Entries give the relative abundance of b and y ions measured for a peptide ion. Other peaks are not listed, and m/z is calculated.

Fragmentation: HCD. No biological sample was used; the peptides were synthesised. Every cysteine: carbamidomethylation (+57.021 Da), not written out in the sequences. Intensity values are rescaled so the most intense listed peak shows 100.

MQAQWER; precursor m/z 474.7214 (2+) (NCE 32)
175.119 21 y1
260.106 23 b2
304.162 8 y2
331.143 5 b3
490.241 19 y3
618.299 18 y4
689.337 100 y5
817.395 22 y6

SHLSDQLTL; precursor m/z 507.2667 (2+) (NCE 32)
132.102 100 y1
225.098 29 b2
233.150 35 y2
334.654 5 b6 2+
338.182 17 b3
425.214 5 b4
441.719 6 b8 2+
540.241 16 b5
668.300 75 b6
781.384 30 b7

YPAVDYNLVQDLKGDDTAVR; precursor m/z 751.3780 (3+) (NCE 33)
175.119 21 y1
261.123 46 b2
274.187 2 y2
332.160 36 b3
345.224 5 y3
431.225 28 y8 2+
431.229 28 b4
446.272 41 y4
487.767 15 y9 2+
545.280 7 y10 2+
546.256 13 b5
561.299 24 y5
609.310 14 y11 2+
658.844 19 y12 2+
676.326 17 y6
715.386 14 y13 2+
733.348 100 y7
772.407 22 y14 2+
823.362 8 b7
853.939 29 y15 2+
861.442 41 y8
911.453 52 y16 2+
936.446 9 b8
960.987 36 y17 2+
974.527 24 y9
996.505 42 y18 2+
1035.515 4 b9
1045.032 7 y19 2+
1089.553 24 y10
1217.612 42 y11
1278.600 4 b11
1316.680 23 y12
1429.765 6 y13
1543.807 5 y14

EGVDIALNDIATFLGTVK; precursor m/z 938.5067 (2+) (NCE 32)
147.113 14 y1
187.071 19 b2
286.140 12 b3
401.167 57 b4
404.250 51 y4
514.251 10 b5
517.334 45 y5
585.288 16 b6
664.403 30 y6
765.451 38 y7
836.488 55 y8
949.572 37 y9
1064.599 36 y10
1178.642 89 y11
1291.726 100 y12
1362.763 99 y13
1590.874 12 y15

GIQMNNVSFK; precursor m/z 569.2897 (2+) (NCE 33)
147.113 35 y1
171.113 49 b2
294.181 31 y2
299.171 43 b3
354.687 3 y6 2+
381.213 85 y3
420.208 1 y7 2+
430.212 3 b4
480.282 27 y4
484.237 8 y8 2+
540.779 1 y9 2+
544.255 3 b5
594.325 23 y5
708.367 68 y6
757.366 1 b7
839.408 100 y7
844.398 1 b8
967.467 55 y8